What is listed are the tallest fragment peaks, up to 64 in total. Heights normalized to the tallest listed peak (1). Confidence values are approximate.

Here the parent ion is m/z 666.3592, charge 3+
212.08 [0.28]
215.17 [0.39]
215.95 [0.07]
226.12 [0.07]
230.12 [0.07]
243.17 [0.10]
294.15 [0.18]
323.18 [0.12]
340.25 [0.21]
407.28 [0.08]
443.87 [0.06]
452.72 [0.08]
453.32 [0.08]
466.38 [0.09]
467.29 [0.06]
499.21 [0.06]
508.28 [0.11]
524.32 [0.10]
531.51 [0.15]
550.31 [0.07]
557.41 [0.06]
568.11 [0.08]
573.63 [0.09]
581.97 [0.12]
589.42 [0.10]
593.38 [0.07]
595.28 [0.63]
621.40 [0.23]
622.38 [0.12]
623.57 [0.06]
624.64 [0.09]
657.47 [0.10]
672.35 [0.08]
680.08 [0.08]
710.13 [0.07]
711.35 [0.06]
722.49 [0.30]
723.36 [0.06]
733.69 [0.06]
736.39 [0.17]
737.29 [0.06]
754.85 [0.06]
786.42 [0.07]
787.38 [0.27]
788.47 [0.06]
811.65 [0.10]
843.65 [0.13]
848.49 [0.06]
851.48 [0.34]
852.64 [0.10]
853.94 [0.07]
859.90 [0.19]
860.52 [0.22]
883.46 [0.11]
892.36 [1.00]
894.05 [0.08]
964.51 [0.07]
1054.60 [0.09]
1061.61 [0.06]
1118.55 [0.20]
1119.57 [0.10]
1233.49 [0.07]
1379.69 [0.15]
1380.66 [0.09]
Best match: ITPNKPIDGPLDDLTIM[+15.9949]K
Posterior probability: 99%
Monoisotopic mass: 1996.0551 Da
Explained intensity: 57%
Bond coverage: 13 of 17
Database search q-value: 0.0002
Observed mass: 1996.056 Da
Order not shown by the fragments: I1-T2, P3-N4, P6-I7, M17-K18
Annotation: 215.17 b2, 294.15 y2, 407.28 y3, 508.28 y4, 531.51 y9^2+, 573.63 b11^2+, 595.28 y16^3+, 621.40 y5, 622.38 y5 iso1, 680.08 b13-H2O^2+, 722.49 y13^2+, 736.39 y6, 737.29 y6 iso1, 786.42 y14^2+, 787.38 b15-NH3^2+ or b15-H2O^2+, 843.65 y15^2+ or b16-H2O^2+, 851.48 y7, 883.46 y16-NH3^2+ or y16-H2O^2+, 892.36 y16^2+, 964.51 y8, 1061.61 y9, 1118.55 y10, 1119.57 y10 iso1, 1233.49 y11

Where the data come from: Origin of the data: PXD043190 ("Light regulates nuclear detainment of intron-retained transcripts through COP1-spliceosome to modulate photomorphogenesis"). The origin of the sample is Arabidopsis thaliana. Recorded for this sample: genotype: DCS6 overexpression (YFP tag); treatment: immunoprecipitation bait DCS6 (YFP tag). Protease: trypsin. How were the spectra acquired? On Orbitrap Fusion, using HCD. Fragment m/z values are accurate only to about 0.5.